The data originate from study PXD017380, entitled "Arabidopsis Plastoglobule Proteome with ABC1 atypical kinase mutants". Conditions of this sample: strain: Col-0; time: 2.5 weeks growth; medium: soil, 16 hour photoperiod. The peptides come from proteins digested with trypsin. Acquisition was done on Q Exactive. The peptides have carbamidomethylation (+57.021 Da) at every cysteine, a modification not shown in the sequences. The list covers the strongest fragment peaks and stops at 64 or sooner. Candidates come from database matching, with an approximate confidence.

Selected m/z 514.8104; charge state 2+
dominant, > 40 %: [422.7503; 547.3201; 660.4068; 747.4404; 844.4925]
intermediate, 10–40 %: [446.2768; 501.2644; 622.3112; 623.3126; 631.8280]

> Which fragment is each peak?
446.2768 is y4, 547.3201 is y5 +T, 660.4068 is y6 +L, 747.4404 is y7 +S, 844.4925 is y8 +P, 422.7503 is y8++

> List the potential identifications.
IAPSLTLTGR
Estimated confidence: 99%

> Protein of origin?
Photosystem I reaction center subunit XI, chloroplastic (PSAL, Q9SUI4), residues 165 to 174 (shared; other genes: 1).

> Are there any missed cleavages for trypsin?
Missed cleavages: none.

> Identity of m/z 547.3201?
m/z 547.3201 is labelled y5, which refers to the last 5 residues (TLTGR), charge 1+.